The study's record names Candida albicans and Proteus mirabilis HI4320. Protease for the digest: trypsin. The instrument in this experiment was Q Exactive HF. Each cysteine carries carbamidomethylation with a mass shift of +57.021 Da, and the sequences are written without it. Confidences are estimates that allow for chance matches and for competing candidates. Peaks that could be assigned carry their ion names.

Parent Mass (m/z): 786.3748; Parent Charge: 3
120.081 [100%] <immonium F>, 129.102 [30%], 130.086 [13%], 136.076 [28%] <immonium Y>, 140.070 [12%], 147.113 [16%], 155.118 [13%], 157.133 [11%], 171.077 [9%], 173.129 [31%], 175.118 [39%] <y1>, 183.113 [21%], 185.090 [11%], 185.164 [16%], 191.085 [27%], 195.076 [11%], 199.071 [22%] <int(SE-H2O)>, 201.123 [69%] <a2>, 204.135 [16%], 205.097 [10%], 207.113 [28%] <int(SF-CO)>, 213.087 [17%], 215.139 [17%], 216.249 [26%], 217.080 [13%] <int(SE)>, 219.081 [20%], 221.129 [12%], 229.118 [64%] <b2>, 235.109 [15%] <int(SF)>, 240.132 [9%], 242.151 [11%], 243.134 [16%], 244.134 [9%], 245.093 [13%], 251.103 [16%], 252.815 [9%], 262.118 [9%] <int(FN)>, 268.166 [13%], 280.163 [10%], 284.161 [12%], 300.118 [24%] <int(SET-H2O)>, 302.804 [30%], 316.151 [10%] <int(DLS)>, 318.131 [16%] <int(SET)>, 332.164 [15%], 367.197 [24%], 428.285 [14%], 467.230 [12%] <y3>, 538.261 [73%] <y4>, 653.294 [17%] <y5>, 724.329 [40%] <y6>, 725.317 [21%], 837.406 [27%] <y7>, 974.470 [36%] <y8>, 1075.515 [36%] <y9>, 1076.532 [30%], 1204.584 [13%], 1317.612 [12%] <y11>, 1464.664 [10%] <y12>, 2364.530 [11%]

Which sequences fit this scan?
LDLSFSETFNQTHLADAYER (confident, 99%)

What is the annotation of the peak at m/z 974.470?
For m/z 974.470, the assignment is y8: the last 8 residues (HLADAYER), charge 1+.

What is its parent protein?
Glucose-6-phosphate 1-dehydrogenase (zwf, B4EVU4, Proteus mirabilis), residues 404 to 423.

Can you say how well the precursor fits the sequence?
With a calculated m/z of 786.3730, the error comes to +2.3 ppm.

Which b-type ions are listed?
b2.